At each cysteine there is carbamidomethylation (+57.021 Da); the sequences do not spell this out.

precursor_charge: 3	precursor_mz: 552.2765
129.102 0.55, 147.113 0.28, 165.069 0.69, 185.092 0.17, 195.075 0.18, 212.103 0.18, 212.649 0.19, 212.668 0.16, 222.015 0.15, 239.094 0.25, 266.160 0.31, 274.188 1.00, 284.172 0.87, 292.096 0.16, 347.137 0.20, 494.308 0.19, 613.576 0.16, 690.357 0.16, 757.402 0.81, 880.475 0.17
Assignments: y1-H2O 129.10, y1 147.11, b2-CH4SO 212.10, y2-H2O 266.16, y2 284.17, y4 494.31, y12²⁺ 690.36, y8 880.48
Putative peptide: M(+15.99)QNTQRPSAMPIHK
ID confidence: highly likely, 90%
PTMs: oxidation on M1; Elemental formula: C68H115N23O21S2; Calculated monoisotopic mass: 1653.8079 Da; Precursor error: -0.2 ppm; Share of listed intensity explained: 40%; Bond coverage: 5 of 13; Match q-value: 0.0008; Precursor neutral mass: 1653.808 Da

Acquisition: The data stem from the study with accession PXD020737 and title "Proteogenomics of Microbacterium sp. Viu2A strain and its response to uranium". Taxonomy: Microbacterium sp. Sample conditions: strain: Viu2A. Digestion was done with trypsin. The data come from Q Exactive HF.